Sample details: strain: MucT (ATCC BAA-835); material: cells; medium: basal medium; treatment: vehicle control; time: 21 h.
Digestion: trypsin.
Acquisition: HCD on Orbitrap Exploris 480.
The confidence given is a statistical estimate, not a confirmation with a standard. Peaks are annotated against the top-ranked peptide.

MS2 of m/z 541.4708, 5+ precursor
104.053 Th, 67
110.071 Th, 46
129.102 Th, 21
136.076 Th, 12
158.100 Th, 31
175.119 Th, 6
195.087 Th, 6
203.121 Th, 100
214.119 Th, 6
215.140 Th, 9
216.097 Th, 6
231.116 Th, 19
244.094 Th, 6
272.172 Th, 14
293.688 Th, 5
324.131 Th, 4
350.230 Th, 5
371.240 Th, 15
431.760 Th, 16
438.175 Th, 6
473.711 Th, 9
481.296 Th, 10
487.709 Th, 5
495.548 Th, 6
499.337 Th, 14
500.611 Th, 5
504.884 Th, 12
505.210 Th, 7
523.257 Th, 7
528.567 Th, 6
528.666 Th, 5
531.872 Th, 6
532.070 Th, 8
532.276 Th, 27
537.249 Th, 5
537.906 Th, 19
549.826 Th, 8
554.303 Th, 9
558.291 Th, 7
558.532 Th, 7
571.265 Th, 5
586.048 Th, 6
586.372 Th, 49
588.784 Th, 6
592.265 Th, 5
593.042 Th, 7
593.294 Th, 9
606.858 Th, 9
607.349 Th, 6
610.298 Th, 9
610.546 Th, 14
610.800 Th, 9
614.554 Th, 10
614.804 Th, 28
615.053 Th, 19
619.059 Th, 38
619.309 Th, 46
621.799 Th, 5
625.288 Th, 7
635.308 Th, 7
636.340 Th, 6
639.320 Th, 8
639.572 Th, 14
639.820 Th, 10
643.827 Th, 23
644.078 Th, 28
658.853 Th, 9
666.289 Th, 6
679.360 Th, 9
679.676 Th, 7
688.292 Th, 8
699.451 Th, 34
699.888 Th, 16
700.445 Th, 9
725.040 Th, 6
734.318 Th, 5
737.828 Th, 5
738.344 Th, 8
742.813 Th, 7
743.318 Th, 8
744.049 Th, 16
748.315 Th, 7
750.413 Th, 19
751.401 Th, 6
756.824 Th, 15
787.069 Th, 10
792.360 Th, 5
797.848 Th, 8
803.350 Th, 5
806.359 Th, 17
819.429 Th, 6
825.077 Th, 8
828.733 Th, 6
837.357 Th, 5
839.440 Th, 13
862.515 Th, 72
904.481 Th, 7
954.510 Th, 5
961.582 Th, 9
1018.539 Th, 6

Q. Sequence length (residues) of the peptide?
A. It has 23 residues.

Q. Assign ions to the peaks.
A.
* 104.05 = Imm-M
* 110.07 = Imm-H
* 136.08 = Imm-Y
* 175.12 = y(1)
* 195.09 = internal GH
* 203.12 = a(2)
* 214.12 = internal VN
* 216.10 = internal NE-CO
* 231.12 = b(2)
* 244.09 = internal NE
* 272.17 = y(2)
* 293.69 = y(5) 2+
* 324.13 = internal EGH
* 350.23 = y(6) 2+
* 371.24 = y(3)
* 431.76 = y(7) 2+
* 438.18 = internal NEGH
* 481.30 = y(8) 2+
* 499.34 = y(4)
* 500.61 = y(12) 3+
* 549.83 = y(9) 2+
* 586.37 = y(5)
* 636.34 = y(16) 3+
* 679.36 = y(17) 3+
* 699.45 = y(6)
* 699.89 = y(11) 2+
* 725.04 = y(18) 3+
* 744.05 = y(19) 3+
* 750.41 = y(12) 2+
* 787.07 = y(20) 3+
* 803.35 = b(14) 2+
* 825.08 = y(21) 3+
* 862.52 = y(7)
* 904.48 = y(15) 2+
* 961.58 = y(8)
* 1018.54 = y(17) 2+

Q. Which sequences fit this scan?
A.
1. MVNEGHEVGNHTWNHVYLSKVPR, 99%

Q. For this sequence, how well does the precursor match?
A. The error is +1.5 ppm relative to the theoretical m/z of 541.4700.